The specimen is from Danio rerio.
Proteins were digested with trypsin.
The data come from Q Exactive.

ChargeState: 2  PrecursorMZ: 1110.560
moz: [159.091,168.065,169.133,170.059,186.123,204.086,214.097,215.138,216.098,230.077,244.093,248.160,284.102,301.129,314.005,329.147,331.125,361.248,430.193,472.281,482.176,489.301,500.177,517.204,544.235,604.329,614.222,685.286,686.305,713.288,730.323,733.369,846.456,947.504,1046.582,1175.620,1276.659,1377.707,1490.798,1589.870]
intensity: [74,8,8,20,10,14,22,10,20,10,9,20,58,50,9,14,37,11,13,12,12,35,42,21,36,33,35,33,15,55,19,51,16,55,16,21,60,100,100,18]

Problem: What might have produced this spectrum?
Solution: WNTDNVLTTEVTLEDQLTK
Reliability: 99%

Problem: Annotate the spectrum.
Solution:
248.160,y2 +TK
361.248,y3 +L
489.301,y4 +Q
604.329,y5 +D
733.369,y6 +E
846.456,y7 +L
947.504,y8 +T
1046.582,y9 +V
1175.620,y10 +E
1276.659,y11 +T
1377.707,y12 +T
1490.798,y13 +L
1589.870,y14 +V
301.129,b2 +WN
517.204,b4 +TD
730.323,b6 +NV
472.281,y4-NH3
284.102,b2-NH3
500.177,b4-NH3
614.222,b5-NH3
713.288,b6-NH3
215.138,internal LT
216.098,internal NT
230.077,internal DN
244.093,internal DQ
329.147,internal DNV
331.125,internal NTD
430.193,internal TDNV
159.091,imm(W)

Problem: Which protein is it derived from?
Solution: Non-selective voltage-gated ion channel VDAC3 (vdac3, B0R197), residues 110 to 128.